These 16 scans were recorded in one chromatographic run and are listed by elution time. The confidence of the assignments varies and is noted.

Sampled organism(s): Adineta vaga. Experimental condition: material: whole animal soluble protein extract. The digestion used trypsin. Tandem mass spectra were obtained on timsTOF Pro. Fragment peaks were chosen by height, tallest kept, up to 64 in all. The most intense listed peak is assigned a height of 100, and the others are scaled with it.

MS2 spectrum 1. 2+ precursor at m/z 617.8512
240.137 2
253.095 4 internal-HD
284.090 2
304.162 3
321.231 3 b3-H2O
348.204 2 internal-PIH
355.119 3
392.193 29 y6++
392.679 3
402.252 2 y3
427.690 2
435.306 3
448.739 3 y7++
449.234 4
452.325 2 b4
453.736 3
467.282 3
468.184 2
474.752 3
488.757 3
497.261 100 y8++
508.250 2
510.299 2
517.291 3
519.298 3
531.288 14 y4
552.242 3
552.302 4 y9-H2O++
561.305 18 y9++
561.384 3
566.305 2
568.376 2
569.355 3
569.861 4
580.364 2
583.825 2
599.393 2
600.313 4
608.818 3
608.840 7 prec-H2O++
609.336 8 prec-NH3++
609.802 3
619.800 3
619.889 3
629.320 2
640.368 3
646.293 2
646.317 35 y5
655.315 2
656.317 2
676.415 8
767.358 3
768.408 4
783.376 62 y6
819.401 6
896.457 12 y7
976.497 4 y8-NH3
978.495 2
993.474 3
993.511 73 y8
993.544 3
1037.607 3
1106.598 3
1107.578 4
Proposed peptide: LKPIHDENIR
Confidence: high
Calculated mass: 1233.6830 Da
Matched intensity: 74%
Bond coverage: 7 of 9

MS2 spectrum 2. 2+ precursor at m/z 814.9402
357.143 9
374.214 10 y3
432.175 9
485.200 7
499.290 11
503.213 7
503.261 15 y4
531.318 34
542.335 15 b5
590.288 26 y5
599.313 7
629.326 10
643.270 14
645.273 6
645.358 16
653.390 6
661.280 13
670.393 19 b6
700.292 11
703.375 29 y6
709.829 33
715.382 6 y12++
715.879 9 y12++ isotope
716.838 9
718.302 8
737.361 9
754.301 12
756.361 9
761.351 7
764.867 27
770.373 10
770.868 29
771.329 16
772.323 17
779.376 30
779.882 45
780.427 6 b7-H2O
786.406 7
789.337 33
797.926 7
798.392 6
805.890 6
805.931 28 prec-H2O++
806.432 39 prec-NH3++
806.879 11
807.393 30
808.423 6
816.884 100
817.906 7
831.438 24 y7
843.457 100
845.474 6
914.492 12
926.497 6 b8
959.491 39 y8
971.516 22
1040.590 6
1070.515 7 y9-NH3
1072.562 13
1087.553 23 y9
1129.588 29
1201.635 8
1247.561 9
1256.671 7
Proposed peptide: AKTQLQQQLSEAQR
Confidence: high
Calculated mass: 1627.8642 Da
Matched intensity: 26%
Bond coverage: 8 of 13

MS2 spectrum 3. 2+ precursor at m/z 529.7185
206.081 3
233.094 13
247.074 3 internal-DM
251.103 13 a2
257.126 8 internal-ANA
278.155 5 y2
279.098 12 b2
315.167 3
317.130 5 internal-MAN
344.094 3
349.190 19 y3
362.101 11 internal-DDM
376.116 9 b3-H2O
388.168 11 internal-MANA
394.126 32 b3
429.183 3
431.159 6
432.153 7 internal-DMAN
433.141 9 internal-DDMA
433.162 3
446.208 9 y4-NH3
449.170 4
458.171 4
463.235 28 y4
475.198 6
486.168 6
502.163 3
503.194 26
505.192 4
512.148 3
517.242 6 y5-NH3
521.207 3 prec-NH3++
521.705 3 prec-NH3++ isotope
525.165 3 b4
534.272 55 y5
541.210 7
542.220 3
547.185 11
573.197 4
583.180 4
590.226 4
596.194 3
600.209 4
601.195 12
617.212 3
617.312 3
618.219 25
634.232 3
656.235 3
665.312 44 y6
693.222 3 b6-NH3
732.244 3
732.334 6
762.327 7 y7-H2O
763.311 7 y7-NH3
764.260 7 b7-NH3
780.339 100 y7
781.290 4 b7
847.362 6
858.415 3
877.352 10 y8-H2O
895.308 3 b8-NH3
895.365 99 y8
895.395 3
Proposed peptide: YDDMANAMK
Confidence: high
Calculated mass: 1057.4209 Da
Matched intensity: 73%
Bond coverage: 7 of 8

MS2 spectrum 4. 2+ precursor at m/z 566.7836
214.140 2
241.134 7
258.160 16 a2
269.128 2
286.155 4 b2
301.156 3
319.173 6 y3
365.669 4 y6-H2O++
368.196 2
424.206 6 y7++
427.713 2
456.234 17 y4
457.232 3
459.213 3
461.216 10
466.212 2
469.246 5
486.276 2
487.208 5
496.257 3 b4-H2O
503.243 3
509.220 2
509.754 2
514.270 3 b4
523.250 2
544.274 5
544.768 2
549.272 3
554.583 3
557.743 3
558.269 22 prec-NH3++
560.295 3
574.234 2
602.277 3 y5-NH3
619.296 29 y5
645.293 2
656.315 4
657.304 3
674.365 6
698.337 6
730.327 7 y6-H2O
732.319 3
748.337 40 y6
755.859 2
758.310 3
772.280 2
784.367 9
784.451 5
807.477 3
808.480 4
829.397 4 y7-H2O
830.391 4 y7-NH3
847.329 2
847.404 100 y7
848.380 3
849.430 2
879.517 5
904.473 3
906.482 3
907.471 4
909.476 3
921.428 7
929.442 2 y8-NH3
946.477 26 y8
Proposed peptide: WVVEYHSGR
Confidence: high
Calculated mass: 1131.5461 Da
Matched intensity: 65%
Bond coverage: 6 of 8

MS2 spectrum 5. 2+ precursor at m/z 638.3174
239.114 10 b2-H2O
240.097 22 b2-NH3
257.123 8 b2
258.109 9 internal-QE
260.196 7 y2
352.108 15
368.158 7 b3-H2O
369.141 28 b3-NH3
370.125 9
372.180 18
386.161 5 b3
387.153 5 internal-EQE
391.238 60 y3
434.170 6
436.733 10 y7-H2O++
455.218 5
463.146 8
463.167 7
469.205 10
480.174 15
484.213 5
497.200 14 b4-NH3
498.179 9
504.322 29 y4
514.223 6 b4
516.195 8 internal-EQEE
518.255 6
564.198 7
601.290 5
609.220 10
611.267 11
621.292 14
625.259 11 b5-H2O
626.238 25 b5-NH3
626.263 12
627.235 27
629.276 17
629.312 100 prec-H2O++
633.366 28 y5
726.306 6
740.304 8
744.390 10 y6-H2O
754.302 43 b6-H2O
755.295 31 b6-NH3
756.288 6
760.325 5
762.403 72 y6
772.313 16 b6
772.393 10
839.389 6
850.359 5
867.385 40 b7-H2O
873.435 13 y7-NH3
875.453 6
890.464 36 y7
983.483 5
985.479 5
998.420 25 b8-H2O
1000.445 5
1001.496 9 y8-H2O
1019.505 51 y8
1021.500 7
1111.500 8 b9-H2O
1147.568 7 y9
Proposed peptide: QQEQEEIMIK
Confidence: high
Calculated mass: 1274.6177 Da
Matched intensity: 72%
Bond coverage: 8 of 9

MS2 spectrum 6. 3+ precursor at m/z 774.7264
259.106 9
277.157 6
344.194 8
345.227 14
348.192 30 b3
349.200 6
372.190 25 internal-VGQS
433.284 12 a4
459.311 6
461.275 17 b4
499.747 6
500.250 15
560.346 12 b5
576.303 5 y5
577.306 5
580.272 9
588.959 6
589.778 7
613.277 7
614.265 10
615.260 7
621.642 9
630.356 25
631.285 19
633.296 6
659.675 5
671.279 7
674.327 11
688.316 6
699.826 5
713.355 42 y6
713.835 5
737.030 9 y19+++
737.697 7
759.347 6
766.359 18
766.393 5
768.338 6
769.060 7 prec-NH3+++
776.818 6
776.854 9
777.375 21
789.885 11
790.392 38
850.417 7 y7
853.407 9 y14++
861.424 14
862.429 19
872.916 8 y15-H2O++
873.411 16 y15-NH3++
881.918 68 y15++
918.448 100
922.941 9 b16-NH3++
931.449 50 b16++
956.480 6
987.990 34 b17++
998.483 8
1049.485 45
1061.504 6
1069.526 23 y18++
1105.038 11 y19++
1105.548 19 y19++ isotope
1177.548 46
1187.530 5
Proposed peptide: LAYLVGQSLHQDFHHDLSNK
Confidence: high
Calculated mass: 2321.1553 Da
Matched intensity: 41%
Bond coverage: 11 of 19

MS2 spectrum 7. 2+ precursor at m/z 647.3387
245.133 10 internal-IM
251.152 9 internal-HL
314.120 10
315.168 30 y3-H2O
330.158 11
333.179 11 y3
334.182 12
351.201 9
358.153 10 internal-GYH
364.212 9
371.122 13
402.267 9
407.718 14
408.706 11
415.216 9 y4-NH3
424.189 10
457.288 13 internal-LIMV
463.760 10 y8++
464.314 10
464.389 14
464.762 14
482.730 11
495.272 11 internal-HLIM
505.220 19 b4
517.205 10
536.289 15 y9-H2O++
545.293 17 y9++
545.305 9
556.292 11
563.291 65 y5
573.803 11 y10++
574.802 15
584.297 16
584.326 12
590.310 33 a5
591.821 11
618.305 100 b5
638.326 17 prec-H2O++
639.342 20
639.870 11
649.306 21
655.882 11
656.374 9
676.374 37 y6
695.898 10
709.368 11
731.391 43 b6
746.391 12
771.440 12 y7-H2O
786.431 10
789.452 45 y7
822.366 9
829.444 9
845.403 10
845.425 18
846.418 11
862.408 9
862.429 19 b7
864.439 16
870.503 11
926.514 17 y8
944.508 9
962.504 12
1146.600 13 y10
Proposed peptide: FGYHLIMVEGK
Confidence: high
Calculated mass: 1292.6587 Da
Matched intensity: 55%
Bond coverage: 8 of 10

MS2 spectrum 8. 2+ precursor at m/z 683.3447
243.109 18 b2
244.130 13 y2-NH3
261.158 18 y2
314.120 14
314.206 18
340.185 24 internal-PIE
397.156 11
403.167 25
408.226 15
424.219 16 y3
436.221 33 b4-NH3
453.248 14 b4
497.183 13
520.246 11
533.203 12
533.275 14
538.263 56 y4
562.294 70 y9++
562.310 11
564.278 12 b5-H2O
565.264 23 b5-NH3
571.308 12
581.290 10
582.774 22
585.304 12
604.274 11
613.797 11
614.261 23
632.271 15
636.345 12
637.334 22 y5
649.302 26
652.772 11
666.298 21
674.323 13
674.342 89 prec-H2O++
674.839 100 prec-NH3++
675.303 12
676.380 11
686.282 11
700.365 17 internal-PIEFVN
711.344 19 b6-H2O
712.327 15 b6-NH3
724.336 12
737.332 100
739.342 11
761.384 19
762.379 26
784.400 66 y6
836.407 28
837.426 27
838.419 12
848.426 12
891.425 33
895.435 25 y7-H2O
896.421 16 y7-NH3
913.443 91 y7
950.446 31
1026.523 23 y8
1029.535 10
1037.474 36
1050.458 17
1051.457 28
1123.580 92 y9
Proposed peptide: QNPIEFVNYNK
Confidence: high
Calculated mass: 1364.6725 Da
Matched intensity: 53%
Bond coverage: 8 of 10

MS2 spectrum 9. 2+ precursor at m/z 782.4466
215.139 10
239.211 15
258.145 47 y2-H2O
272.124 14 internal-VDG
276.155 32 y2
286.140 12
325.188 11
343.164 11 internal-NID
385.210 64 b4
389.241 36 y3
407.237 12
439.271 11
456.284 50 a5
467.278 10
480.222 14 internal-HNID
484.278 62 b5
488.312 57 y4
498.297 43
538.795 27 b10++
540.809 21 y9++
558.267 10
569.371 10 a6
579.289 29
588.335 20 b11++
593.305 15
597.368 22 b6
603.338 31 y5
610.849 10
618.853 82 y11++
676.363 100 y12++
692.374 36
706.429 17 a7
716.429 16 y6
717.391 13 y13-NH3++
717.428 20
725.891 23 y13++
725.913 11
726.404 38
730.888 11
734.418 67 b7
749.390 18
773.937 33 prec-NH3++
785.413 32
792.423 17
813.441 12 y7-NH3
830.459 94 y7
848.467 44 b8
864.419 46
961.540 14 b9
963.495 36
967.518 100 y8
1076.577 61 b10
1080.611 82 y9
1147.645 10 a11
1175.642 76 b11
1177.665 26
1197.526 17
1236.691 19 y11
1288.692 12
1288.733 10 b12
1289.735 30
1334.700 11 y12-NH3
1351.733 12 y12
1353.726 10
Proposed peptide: LVDGVLHNIDVIEK
Confidence: high
Calculated mass: 1562.8668 Da
Matched intensity: 72%
Bond coverage: 12 of 13

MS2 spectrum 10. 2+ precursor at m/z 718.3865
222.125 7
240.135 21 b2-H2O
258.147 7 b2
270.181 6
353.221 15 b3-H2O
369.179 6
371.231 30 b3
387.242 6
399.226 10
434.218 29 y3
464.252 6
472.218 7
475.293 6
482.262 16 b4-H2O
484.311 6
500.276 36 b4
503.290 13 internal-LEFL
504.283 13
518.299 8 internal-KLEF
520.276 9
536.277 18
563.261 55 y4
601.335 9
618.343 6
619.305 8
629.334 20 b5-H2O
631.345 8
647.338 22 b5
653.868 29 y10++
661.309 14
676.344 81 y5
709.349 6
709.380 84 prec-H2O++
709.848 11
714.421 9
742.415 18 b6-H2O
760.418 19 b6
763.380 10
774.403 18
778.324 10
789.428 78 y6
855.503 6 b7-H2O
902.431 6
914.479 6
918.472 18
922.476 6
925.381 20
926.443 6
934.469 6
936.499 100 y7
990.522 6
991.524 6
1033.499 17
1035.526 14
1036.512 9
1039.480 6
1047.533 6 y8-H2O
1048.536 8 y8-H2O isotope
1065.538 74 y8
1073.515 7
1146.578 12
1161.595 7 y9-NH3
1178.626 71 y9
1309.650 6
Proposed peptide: EKLEFLLEQMR
Confidence: low
Other contenders: EKIEFLLEQMR [low]
Leucine and isoleucine cannot be told apart here.

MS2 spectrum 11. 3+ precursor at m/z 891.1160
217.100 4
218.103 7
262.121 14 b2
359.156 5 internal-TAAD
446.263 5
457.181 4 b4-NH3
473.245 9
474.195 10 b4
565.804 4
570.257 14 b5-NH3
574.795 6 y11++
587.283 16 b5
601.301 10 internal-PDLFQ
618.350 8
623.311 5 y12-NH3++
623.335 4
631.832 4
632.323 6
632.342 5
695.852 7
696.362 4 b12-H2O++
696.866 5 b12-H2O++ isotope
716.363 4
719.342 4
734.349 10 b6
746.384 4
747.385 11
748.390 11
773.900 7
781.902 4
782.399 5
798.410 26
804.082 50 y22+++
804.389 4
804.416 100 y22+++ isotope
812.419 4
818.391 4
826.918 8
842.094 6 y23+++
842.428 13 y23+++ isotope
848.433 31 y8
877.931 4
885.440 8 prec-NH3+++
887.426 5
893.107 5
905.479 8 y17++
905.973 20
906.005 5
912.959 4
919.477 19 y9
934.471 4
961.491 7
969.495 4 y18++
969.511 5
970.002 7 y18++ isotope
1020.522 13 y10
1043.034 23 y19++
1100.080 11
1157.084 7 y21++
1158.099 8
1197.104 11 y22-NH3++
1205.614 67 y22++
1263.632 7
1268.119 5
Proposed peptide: FNPDLFQPHVTLNQTAIETAADTK
Confidence: fairly high
Calculated mass: 2670.3289 Da
Matched intensity: 66%
Bond coverage: 11 of 23
Source protein: Clustered mitochondria protein homolog (OKA104_LOCUS14610, A0A818WYD0)

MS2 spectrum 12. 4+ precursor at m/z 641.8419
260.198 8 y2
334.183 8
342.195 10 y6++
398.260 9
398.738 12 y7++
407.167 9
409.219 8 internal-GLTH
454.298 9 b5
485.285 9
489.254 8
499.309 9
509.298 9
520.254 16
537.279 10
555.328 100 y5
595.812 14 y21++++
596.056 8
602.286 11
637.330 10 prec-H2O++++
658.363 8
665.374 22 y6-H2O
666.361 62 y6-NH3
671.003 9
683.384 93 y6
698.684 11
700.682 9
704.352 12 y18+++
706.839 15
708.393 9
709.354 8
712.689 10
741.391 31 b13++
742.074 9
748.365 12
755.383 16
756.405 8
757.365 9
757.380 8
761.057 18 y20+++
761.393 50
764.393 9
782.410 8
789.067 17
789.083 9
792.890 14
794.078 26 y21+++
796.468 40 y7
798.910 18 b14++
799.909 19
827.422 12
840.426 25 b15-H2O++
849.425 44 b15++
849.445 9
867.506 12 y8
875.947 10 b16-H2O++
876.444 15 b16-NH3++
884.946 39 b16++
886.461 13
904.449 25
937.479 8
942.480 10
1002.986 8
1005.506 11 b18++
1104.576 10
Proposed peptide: ALVGLTHELREDFDTALQGTHLK
Confidence: fairly high
Calculated mass: 2563.3395 Da
Matched intensity: 58%
Bond coverage: 10 of 22

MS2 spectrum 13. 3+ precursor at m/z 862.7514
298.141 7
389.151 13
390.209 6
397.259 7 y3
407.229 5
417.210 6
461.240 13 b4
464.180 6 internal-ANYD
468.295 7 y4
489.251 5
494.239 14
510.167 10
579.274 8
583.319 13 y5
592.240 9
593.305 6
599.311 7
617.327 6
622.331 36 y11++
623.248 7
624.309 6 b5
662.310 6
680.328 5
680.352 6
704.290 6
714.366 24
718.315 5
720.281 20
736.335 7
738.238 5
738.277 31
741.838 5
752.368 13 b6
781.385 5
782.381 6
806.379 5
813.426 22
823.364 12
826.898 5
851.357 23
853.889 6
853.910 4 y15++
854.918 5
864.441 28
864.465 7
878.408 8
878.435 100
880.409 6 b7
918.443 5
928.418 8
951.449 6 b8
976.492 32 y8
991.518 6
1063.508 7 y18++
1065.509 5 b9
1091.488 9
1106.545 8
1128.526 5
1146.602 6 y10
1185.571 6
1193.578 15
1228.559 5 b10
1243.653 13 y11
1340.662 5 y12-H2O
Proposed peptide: AFLEYQQANYDPGIFVM(ox)DAHLK
Confidence: high
Calculated mass: 2585.2261 Da
Matched intensity: 27%
Bond coverage: 13 of 21

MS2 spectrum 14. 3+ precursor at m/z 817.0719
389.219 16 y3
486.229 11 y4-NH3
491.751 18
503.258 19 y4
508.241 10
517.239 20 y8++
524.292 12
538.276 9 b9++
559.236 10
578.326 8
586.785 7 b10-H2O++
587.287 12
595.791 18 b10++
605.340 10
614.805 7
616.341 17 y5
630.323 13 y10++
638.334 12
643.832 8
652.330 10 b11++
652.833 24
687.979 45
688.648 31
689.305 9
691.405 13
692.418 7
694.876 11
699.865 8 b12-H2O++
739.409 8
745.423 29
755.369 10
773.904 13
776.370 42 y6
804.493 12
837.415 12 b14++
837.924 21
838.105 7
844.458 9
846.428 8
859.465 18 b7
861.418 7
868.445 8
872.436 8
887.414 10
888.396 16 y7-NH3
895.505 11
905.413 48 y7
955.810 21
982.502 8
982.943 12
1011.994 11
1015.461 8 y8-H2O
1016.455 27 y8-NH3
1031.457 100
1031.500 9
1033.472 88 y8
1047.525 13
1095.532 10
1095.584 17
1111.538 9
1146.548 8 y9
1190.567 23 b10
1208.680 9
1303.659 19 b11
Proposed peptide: KLQNFLDESDLIQEC(cam)LNQNK
Confidence: high
Calculated mass: 2448.1955 Da
Matched intensity: 42%
Bond coverage: 10 of 19

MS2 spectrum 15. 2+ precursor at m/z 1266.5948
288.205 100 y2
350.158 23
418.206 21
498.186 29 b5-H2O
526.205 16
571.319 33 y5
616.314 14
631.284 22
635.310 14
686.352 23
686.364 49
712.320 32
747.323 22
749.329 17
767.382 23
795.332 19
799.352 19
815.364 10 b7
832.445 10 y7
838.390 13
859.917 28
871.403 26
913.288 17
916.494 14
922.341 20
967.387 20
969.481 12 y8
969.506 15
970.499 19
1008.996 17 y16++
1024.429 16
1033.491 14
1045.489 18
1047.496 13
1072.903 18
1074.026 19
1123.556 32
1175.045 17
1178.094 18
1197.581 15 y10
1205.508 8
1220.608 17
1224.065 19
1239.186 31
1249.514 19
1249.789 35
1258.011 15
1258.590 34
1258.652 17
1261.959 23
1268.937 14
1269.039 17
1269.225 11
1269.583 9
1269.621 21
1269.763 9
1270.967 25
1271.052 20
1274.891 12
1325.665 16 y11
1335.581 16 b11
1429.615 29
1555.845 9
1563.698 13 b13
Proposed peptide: SPSDEIWYTQQLDHFNPADIR
Confidence: fairly high
Calculated mass: 2531.1717 Da
Matched intensity: 21%
Bond coverage: 8 of 20
Source protein: ENT domain-containing protein (BJG266_LOCUS10913, A0A814SR99)

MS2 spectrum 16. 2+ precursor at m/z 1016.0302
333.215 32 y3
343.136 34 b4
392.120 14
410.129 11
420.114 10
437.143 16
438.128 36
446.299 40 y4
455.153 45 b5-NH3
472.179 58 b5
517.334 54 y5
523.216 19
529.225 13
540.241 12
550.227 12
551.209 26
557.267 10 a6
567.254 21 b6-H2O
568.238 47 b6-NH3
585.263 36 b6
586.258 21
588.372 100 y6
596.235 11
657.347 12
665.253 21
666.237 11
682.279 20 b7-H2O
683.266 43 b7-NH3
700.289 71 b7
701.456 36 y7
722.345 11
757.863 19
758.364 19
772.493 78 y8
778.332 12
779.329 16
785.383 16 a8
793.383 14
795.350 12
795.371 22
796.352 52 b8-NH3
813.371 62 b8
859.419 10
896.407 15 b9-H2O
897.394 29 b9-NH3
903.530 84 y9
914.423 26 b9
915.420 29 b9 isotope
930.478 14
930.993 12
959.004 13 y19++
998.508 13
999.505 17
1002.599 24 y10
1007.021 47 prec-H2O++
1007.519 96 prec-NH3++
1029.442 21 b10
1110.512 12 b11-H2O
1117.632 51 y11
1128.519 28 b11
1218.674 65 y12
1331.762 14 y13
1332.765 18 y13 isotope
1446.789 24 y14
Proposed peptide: NGNGELDITDVMALAAIVSK
Confidence: fairly high
Other contenders: NGNGELDLTDVMALAAIVSK [very low]
Leucine and isoleucine cannot be told apart here.
Calculated mass: 2030.0354 Da
Matched intensity: 77%
Bond coverage: 15 of 19